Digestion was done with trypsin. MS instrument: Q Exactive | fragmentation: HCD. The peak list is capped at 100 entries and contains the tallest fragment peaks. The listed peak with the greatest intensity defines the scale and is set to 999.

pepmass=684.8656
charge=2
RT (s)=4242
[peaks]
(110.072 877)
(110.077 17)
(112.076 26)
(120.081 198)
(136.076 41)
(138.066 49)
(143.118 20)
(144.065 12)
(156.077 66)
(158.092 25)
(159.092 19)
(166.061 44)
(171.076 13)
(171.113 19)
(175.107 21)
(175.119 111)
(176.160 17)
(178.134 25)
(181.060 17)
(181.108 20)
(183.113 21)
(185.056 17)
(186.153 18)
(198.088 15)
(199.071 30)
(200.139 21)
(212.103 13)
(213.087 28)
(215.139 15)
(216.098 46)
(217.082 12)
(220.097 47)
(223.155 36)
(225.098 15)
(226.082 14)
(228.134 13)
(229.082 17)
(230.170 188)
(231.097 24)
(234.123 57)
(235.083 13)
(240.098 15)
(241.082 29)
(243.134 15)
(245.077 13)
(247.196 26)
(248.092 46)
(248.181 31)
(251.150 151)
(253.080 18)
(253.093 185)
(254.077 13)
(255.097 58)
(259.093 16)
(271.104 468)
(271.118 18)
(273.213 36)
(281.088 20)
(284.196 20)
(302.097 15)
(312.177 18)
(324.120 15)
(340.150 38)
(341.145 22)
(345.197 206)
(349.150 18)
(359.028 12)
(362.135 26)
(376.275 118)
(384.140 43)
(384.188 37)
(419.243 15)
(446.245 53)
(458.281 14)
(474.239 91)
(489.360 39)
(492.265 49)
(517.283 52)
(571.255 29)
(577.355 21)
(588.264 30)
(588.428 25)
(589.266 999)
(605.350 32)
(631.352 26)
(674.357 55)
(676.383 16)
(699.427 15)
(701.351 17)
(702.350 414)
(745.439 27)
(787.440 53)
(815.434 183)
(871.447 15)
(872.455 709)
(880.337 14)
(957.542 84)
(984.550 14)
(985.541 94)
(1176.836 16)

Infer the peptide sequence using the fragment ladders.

The precursor at m/z 684.8656 with charge 2+ has a neutral mass of 1367.717 Da.

The b ions, taken from the N-terminus, build up from a proton (1.007):
b1 345.197: +344.190 = D with the terminal +229.16
b2 474.239: +129.042 = E
b3 589.266: +115.027 = D
b4 702.350: +113.084 = L/I
b5 815.434: +113.084 = L/I
b6 872.455: +57.021 = G
b7 985.541: +113.086 = L/I
Delta (MH+ - H2O - last b): 365.17 = a gap that this step does not resolve

Putting the steps together: (+229.16)-DEDLLGL<gap 365.17>. This is not a full sequence. Read L as L or I.

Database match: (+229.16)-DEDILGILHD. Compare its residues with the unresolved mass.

LHD weighs 365.170, for the gap of 365.17.
Whole peptide: calculated 1367.714 Da, measured 1367.717.

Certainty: 99%
Interpreted peaks:
- 271.104: y2
- 384.188: y3
- 345.197: b1
- 474.239: b2
- 589.266: b3
- 702.350: b4
- 815.434: b5
- 872.455: b6
- 985.541: b7
- 253.093: y2-H2O
- 571.255: b3-H2O
- 446.245: a2
- 674.357: a4
- 787.440: a5
- 957.542: a7
- 143.118: LG-CO internal
- 171.113: LG internal
- 217.082: ED-CO internal
- 223.155: LH-CO internal
- 245.077: ED internal
- 251.150: LH internal
- 284.196: ILG internal
- 110.072: Imm-H
- 230.170: tag ion